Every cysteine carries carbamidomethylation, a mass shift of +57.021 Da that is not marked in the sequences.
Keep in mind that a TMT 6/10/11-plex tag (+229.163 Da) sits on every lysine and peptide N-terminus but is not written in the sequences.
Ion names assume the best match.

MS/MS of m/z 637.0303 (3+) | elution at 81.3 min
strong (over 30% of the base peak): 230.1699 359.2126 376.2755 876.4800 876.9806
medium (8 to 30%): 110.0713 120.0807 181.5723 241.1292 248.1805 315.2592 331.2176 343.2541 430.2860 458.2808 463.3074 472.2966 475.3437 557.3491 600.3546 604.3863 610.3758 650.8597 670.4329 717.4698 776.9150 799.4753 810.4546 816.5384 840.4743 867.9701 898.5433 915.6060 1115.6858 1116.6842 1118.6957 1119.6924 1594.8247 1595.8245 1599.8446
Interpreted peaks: 376.28 y1 +K; 463.31 y2 +S; 610.38 y3 +F; 810.45 y5 +AE; 343.25 b1 +L; 472.30 b2 +E; 600.35 b3 +Q; 840.47 b5-NH3; 315.26 a1; 120.08 immonium F; 230.17 tag ion
Proposed peptide: LEQTRLEAEFSK (secure)
Modified residues: only the fixed ones
Elemental formula: C79[13C]8H143N19[15N]2O26
Theoretical neutral mass: 1908.0722 Da
Error: -1.6 ppm
Bond coverage: 7 of 11
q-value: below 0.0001
Observed mass: 1908.069 Da
Another precursor seems to contribute: EVVLEVK [z=2] - 458.28 b2; 475.34 y2; 557.35 b3; 604.39 y3; 670.43 b4; 717.47 y4; 799.48 b5; 816.54 y5; 898.54 b6; 915.61 y6

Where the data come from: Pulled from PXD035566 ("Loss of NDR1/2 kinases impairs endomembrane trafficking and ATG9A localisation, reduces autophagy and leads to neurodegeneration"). The sample derives from Mus musculus. Sample conditions: strain: C57BL/6J background; material: hippocampus; time: postnatal day 20; extract: total proteome (phospho-enrichment flow-through), high-pH reversed-phase fraction; tmt mix: 5 control and 5 Ndr1/2 double knockout hippocampi; fraction: high-pH fraction 4. Digestion enzyme: trypsin. The spectra come from Orbitrap Eclipse, and fragmentation was by HCD.